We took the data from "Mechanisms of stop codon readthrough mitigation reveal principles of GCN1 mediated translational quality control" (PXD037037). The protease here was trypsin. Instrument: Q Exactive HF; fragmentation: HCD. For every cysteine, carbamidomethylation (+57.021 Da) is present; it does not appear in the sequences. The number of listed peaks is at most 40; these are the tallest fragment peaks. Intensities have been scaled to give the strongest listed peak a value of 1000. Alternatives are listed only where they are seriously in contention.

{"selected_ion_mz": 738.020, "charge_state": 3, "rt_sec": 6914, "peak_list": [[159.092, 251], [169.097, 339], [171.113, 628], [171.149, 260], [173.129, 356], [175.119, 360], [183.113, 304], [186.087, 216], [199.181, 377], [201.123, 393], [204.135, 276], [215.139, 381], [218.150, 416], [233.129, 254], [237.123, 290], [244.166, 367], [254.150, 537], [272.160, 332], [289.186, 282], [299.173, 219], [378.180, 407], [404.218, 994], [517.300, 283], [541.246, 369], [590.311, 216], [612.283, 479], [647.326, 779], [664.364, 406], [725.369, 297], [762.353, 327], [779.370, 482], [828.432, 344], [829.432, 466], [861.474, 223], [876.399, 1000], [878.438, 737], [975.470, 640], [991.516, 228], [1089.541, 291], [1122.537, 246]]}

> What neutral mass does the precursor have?
Mass (neutral) 2211.038 Da, computed as (m/z − 1.00728) × 3.

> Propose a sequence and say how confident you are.
AVTYTGQGPNTFVNDGWASAR, probability 99%

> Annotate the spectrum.
175.119: y1, 404.218: y4, 590.311: y5, 647.326: y6, 762.353: y7, 876.399: y8, 975.470: y9, 1122.537: y10, 612.283: y11²⁺, 171.113: b2, 272.160: b3, 254.150: b3-H2O, 244.166: a3, 173.129: internal-VT-CO, 183.113: internal-VT-H2O, 186.087: internal-GQ, 201.123: internal-VT, 159.092: immonium W

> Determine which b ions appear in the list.
b2 and b3.